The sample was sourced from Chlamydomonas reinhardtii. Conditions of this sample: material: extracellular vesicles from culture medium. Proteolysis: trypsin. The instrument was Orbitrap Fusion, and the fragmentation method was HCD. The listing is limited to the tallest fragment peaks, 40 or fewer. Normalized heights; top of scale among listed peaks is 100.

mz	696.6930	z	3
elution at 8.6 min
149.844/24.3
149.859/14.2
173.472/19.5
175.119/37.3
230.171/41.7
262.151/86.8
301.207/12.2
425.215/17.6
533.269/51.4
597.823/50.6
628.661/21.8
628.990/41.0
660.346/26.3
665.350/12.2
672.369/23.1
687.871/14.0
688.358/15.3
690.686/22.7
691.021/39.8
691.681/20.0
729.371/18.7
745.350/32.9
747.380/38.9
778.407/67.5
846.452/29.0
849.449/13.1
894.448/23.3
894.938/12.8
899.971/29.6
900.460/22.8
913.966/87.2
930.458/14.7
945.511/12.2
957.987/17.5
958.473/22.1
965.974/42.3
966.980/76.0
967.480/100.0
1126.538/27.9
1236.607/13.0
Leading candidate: [+229.1629]-ANSGTSVVGANRPDAAESR (0.99)
Molecular formula: C81[13C]4H143N28[15N]O32
Monoisotopic mass: 2087.0558 Da
Intensity explained: 54%
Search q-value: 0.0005
Assigned peaks:
175.119,y1 +R
262.151,y2 +S
533.269,y5 +AAE
745.350,y7 +PD
894.448,y18^2
301.207,b1 +[+229.1629]-A
660.346,b5
747.380,b6 +S
846.452,b7 +V
945.511,b8 +V
672.369,b12^2
778.407,b14^2 +PD
849.449,b16^2 +AA
913.966,b17^2 +E
1126.538,y11-NH3
729.371,b6-H2O
690.686,prec-H2O^3
691.021,prec-NH3^3
230.171,intact tag